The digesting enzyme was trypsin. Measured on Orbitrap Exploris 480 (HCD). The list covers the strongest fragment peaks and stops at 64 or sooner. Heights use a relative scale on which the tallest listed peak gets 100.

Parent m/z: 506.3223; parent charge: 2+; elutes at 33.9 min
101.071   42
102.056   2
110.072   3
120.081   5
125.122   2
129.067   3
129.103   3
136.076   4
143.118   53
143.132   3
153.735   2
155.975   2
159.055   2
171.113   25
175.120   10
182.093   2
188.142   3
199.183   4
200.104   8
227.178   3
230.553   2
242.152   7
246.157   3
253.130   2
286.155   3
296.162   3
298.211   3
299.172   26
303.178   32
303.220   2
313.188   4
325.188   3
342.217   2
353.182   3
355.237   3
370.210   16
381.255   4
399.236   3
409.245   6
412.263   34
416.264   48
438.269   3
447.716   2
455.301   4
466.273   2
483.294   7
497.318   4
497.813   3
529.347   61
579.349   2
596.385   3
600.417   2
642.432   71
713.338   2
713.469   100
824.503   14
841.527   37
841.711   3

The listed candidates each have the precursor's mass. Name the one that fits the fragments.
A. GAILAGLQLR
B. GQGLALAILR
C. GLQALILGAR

Candidate C: GLQALILGAR. The number of matched b and y ions is 8 for A, 1 for B and 12 for C.

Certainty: 0.99
Identified fragments:
101.071 → Imm-Q
129.067 → GA internal
143.118 → a2+
171.113 → b2+
175.120 → y1+
199.183 → LI-CO internal
200.104 → QA internal
227.178 → LI internal
242.152 → LQ internal
246.157 → y2+
286.155 → y3-NH3+
298.211 → ALI internal
299.172 → b3+
303.178 → y3+
313.188 → LQA internal
342.217 → a4+
353.182 → b4-NH3+
355.237 → ILGA internal
370.210 → b4+
399.236 → y4-NH3+
416.264 → y4+
455.301 → a5+
466.273 → b5-NH3+
483.294 → b5+
497.318 → precursor-H2O++
497.813 → precursor-NH3++
529.347 → y5+
579.349 → b6-NH3+
642.432 → y6+
713.469 → y7+
824.503 → y8-NH3+
841.527 → y8+